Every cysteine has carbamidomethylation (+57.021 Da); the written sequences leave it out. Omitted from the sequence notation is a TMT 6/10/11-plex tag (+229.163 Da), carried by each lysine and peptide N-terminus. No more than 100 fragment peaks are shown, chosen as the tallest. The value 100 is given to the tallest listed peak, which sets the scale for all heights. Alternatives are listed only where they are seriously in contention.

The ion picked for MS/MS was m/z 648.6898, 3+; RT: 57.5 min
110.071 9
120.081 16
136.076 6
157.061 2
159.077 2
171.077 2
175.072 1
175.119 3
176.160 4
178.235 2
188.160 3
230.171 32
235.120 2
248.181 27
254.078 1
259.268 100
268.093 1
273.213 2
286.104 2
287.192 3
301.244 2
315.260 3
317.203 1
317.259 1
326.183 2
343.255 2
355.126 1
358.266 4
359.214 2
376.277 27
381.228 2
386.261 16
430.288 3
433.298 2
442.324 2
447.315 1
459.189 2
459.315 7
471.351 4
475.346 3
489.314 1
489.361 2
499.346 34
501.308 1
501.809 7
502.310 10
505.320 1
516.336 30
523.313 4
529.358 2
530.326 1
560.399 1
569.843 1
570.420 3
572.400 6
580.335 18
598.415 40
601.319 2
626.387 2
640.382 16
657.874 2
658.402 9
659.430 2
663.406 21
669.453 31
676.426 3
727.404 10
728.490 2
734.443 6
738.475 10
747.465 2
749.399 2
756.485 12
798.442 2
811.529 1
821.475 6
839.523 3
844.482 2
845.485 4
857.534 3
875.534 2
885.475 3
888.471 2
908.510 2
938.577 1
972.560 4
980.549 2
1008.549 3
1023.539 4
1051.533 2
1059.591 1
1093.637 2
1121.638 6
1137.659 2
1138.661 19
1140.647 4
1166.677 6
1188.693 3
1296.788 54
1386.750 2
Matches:
#1 GVIVASTN[+0.9840]SSAFGM[+15.9949]K (99%)
PTMs: deamidation on N8 and oxidation on M14
Monoisotopic mass: 1943.0440 Da
Mass error: +1.9 ppm
Matched intensity: 48%
Bond coverage: 14 of 14
Precursor neutral mass: 1943.048 Da
Peak annotations: b(4) at 598.415 | b(3) at 499.346 | whole tag at 230.171 | b(5) at 669.453 | y(3)-CH4SO at 516.336 | y(1) at 376.277 | y(4)-CH4SO at 663.406 | y(3) at 580.335 | imm(F) at 120.081 | b(2) at 386.261 | b(6) at 756.485 | y(4) at 727.404 | b(6)-H2O at 738.475 | y(2)-CH4SO at 459.315 | y(5)-CH4SO at 734.443 | y(6)-CH4SO at 821.475 | a(2) at 358.266 | y(8)-CH4SO at 1023.539 | a(3) at 471.351 | y(2) at 523.313 | b(8) at 972.560 | b(7) at 857.534 | a(4) at 570.420 | b(7)-H2O at 839.523 | y(6) at 885.475 | b(1) at 287.192 | y(7)-CH4SO at 908.510 | y(5) at 798.442 | a(6) at 728.490 | b(9) at 1059.591

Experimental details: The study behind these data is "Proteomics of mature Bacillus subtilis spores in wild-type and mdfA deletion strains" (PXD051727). The sample is from Bacillus subtilis PY79. Proteins were cut into peptides with trypsin. MS instrument: Orbitrap Fusion.